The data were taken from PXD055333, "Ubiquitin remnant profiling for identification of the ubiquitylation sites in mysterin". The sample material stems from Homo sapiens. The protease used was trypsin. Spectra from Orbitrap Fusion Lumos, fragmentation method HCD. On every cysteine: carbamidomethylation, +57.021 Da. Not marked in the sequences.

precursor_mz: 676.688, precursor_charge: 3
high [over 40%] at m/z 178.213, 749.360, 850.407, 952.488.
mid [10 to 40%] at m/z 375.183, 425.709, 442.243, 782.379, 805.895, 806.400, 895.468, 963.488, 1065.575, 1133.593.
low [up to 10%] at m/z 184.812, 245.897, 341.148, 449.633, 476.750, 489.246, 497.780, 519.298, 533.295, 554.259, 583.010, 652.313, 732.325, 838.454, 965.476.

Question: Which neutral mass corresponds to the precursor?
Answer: Mass (neutral) 2027.042 Da, computed as (m/z − 1.00728) × 3.

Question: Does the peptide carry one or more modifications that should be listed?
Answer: Yes. To report: a diglycine remnant of ubiquitin on K4.

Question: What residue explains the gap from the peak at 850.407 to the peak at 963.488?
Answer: A difference of 113.081 is observed; it matches leucine or isoleucine (L/I), residue mass 113.084.

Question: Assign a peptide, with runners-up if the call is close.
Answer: AGAK(gg)PDQIGIITPYEGQR (99%)

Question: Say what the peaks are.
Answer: 341.148 int PDQ, 375.183 y6^2, 425.709 y7^2, 442.243 b4, 476.750 b9^2, 489.246 y4, 533.295 b10^2, 652.313 y5, 732.325 y6-NH3, 749.360 y6, 782.379 b7, 850.407 y7, 895.468 b8, 952.488 b9, 963.488 y8, 1065.575 b10, 1133.593 y10

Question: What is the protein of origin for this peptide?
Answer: Regulator of nonsense transcripts 1 (UPF1, Q92900), residues 794 to 811.

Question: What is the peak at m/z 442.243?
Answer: The peak at m/z 442.243 is assigned to b4, which represents the first 4 residues (AGAK), charge 1+.

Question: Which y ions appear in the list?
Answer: y4, y5, y6, y7, y8 and y10.

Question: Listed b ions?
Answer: b4, b7, b8, b9 and b10.